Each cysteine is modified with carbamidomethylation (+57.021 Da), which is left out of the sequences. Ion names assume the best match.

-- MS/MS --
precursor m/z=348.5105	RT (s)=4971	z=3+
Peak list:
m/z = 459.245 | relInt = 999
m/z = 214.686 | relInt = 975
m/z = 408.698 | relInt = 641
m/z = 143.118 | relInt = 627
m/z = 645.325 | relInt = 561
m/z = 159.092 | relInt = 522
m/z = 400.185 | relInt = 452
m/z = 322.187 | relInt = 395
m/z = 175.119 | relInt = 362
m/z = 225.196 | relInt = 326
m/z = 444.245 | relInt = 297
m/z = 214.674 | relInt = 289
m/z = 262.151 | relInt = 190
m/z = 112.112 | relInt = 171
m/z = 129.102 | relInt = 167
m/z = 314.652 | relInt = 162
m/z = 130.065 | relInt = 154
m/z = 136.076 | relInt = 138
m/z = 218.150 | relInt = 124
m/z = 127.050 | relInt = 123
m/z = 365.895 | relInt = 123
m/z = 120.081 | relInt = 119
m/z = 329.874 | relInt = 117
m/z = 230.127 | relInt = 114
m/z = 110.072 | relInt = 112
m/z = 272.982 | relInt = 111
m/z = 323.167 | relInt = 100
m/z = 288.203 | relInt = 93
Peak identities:
H immonium 110.07
F immonium 120.08
W immonium 159.09
y1 175.12
y3(2+) 230.13
y4-17(2+) 314.65
y2 322.19
y4(2+) 323.17
y6-17(2+) 400.19
y6(2+) 408.70
y3 459.25
y4 645.33
Suggested sequence: GGLGNWHFR
Probability: 99%
Molecular formula: C48H66N16O11 | Monoisotopic mass: 1042.5097 Da | Precursor mass error: -0.0 ppm | Share of listed intensity explained: 53% | Bond coverage: 5 of 8 | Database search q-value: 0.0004 | Order taken from the database: G1-L3, G4-N5

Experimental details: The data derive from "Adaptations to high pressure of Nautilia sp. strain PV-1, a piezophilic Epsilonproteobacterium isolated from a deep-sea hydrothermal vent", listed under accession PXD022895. Organism: Nautilia sp. PV-1. The sample: strain: PV-1; material: cells; genome: NZ_CP026530. Proteolytic enzyme: trypsin. MS instrument: Q Exactive HF.